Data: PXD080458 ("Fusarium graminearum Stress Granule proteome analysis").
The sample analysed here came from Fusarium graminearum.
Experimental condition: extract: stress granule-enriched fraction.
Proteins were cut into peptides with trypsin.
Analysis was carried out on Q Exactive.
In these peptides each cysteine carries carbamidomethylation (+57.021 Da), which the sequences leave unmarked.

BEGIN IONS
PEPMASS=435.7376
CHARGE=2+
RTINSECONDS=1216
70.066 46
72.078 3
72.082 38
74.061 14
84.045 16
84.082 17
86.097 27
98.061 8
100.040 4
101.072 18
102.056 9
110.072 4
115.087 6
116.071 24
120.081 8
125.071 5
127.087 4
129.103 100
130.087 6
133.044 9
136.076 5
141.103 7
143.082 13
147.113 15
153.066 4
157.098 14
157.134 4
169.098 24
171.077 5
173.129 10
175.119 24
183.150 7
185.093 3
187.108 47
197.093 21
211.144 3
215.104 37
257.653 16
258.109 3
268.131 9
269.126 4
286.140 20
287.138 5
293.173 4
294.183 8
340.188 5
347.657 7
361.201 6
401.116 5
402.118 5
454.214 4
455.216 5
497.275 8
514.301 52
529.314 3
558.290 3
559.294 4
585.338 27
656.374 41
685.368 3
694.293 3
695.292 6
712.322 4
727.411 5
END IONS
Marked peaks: 70.07 is imm. P | 74.06 is a1 | 84.05 is imm. E-H2O | 86.10 is imm. L/I | 102.06 is imm. E | 171.08 is b2-H2O | 175.12 is y1 | 257.65 is y4++ | 268.13 is b3-H2O | 286.14 is b3 | 287.14 is y2-NH3 | 293.17 is y5++ | 340.19 is int. IPE | 497.28 is y4-NH3 | 514.30 is y4 | 585.34 is y5
Match: TSPAIPER
How sure: 70%
Alternative assignments: something unlisted (30%)
Observed mass: 869.461 Da